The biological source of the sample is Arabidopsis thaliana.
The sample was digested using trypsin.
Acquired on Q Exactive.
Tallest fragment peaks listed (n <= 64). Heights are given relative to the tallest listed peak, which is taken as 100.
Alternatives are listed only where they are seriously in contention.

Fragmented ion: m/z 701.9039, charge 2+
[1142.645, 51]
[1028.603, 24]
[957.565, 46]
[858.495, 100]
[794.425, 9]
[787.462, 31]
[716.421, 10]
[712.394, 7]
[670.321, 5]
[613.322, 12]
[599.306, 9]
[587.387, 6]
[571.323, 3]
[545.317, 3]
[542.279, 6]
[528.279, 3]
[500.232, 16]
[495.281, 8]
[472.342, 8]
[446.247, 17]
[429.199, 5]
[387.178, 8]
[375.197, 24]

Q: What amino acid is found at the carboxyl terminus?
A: K, lysine.

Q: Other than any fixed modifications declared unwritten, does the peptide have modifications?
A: Nope.

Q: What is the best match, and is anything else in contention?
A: LFNAVAAEDLIVK
Confidence: very strong, 99%
Alternatives: -

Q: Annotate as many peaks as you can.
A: 375.197 b3; 429.199 internal-AEDL; 446.247 b4; 472.342 y4; 528.279 b5-NH3; 545.317 b5; 587.387 y5; 716.421 y6; 787.462 y7; 858.495 y8; 957.565 y9; 1028.603 y10; 1142.645 y11

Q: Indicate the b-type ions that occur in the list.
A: b3, b4 and b5.

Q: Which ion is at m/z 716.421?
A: The m/z 716.421 peak is y6, meaning the last 6 residues (EDLIVK), charge 1+.

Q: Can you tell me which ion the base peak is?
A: Peak m/z 858.495 -> y8: the last 8 residues (AAEDLIVK), charge 1+.